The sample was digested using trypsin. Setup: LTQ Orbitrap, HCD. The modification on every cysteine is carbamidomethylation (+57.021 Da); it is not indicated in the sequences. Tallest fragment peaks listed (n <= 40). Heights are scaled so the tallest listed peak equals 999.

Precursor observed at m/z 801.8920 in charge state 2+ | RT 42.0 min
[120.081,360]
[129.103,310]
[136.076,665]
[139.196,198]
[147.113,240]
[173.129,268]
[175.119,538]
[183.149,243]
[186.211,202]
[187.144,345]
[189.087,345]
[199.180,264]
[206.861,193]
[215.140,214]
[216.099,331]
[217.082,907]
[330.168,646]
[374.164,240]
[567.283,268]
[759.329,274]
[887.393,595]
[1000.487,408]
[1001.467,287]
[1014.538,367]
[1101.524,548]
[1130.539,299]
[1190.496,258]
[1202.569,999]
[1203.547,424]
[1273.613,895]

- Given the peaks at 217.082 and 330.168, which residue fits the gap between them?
  The separation is 113.086, consistent with leucine or isoleucine (L/I) at residue mass 113.084.

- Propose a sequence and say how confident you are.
  SELATTIQEEYYR (confidence 0.99)

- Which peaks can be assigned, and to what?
  136.076 immonium Y; 175.119 y1; 187.144 int. TI-CO; 189.087 a2; 215.140 int. TI; 217.082 b2; 330.168 b3; 759.329 y5; 887.393 y6; 1000.487 y7; 1101.524 y8; 1202.569 y9; 1273.613 y10

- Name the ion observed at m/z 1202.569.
  m/z 1202.569 corresponds to y9, i.e. the last 9 residues (TTIQEEYYR), charge 1+.

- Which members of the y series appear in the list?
  y1, y5, y6, y7, y8, y9 and y10.

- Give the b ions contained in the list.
  b2 and b3.

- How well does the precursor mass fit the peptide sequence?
  Computed m/z 801.8859, giving +7.6 ppm error.